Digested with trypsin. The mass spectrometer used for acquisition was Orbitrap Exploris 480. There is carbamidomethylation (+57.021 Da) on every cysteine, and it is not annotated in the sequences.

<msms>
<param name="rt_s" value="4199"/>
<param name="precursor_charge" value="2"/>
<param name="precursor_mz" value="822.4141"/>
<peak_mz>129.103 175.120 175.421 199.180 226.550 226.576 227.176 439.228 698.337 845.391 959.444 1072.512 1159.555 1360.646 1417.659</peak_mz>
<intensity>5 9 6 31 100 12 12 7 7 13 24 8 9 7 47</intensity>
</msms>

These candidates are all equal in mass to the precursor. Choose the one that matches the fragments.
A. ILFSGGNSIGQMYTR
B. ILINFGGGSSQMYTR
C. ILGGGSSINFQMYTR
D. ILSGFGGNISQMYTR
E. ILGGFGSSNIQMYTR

Candidate C. Series b and y, matched ions: 5 for A, 5 for B, 10 for C, 5 for D and 6 for E.

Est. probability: 0.99
Fragment ions:
m/z 175.120: y1
m/z 199.180: a2
m/z 227.176: b2
m/z 439.228: y3
m/z 698.337: y5
m/z 845.391: y6
m/z 959.444: y7
m/z 1072.512: y8
m/z 1159.555: y9
m/z 1360.646: y12
m/z 1417.659: y13